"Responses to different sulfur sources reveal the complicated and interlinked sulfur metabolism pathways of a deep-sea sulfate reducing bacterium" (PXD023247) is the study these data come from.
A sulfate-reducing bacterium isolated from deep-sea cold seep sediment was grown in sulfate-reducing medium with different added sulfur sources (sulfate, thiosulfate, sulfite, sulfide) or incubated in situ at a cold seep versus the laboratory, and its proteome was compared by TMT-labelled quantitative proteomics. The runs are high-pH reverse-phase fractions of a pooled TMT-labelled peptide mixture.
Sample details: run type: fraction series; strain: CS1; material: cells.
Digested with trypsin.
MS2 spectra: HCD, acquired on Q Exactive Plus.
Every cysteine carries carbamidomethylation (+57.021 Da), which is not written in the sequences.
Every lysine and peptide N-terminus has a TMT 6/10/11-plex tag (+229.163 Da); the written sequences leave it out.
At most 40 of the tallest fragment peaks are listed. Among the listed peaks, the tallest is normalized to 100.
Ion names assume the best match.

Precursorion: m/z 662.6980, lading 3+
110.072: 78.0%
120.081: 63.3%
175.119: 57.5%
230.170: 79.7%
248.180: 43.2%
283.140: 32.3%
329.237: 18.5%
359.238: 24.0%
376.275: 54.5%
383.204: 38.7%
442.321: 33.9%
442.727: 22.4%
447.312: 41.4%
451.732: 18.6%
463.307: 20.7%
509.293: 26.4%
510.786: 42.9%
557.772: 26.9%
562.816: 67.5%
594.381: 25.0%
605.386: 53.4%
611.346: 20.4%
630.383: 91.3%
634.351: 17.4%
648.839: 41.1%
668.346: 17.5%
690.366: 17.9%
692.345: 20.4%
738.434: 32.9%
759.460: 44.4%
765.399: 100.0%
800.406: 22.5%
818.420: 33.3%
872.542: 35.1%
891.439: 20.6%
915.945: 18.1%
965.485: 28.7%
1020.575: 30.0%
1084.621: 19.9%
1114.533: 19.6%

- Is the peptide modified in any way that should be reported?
  No, there is none to report.

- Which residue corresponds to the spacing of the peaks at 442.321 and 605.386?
  The interval measures 163.065 and matches tyrosine (Y), residue mass 163.063.

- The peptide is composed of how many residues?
  Length: 16 residues.

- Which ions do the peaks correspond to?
  m/z 765.399: y7
m/z 230.170: tag ion
m/z 110.072: immonium H
m/z 175.119: y1
m/z 605.386: b3
m/z 759.460: b5
m/z 383.204: y7^2+
m/z 872.542: b6
m/z 442.321: b2
m/z 557.772: y10^2+
m/z 359.238: y3
m/z 442.727: y8-18^2+
m/z 611.346: b9^2+
m/z 1084.621: b8
m/z 1114.533: y10
m/z 451.732: y8^2+
m/z 329.237: b1
m/z 668.346: y6

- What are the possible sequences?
  VLYPGLPDHPGHDIAR, 99%
Probable second peptide in the scan: AANASSSFPGQGSFAK (3+), giving y1 376.275, y2 447.312, y3 594.381, y5 738.434, b7 818.420, b8 965.485